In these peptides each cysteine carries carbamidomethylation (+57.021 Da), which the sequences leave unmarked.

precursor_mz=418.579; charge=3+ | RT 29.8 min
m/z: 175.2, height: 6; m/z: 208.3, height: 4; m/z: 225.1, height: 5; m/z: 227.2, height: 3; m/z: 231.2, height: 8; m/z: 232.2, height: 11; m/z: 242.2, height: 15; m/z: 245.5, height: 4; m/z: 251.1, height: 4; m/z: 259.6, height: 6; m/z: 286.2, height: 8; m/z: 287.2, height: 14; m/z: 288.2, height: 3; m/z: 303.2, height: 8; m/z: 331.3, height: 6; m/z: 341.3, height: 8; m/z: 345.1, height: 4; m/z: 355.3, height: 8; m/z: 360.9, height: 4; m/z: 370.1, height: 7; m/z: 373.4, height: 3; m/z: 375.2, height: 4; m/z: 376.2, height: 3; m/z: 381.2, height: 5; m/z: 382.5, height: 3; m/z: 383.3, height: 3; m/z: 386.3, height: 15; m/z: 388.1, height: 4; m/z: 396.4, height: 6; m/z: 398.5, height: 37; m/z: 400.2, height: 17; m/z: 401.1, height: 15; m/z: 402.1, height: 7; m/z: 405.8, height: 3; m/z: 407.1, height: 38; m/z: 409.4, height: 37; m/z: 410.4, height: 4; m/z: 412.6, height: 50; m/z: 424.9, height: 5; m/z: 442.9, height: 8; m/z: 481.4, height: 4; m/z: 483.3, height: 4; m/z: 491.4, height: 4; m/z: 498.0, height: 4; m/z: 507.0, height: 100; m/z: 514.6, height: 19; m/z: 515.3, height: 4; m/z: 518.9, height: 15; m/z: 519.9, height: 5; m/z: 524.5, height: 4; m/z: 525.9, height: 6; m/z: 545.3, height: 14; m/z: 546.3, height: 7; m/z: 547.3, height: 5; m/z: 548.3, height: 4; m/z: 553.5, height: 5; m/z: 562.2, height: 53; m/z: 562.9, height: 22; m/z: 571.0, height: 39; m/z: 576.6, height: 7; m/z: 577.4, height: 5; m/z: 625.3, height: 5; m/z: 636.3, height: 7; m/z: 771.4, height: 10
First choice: LQKLPEEIQR
Estimated confidence: almost certain
Modified residues: none
Chemical formula: C55H96N16O17
Share of listed intensity explained: 38%
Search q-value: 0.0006
Protein's organism: Homo sapiens
Observed mass: 1252.715 Da
Order not shown by the fragments: P5-E6, E7-I8
Ion assignments: 507.0 = y8++, 412.6 = parent-H2O+++, 571.0 = y9++, 386.3 = y6++, 242.2 = b2, 545.3 = y4, 771.4 = y6, 355.3 = b6++, 286.2 = y2-NH3, 303.2 = y2, 442.9 = y7++, 175.2 = y1, 483.3 = b4

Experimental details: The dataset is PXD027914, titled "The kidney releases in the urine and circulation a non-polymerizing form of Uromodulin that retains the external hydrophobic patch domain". The sample is from Homo sapiens. Sample conditions: method: Orbitrap Fusion Lumos, trypsin digest, CID. The proteins had been digested by trypsin. How were the ions fragmented? By CID. The fragment scans are low resolution (about ±0.5 m/z).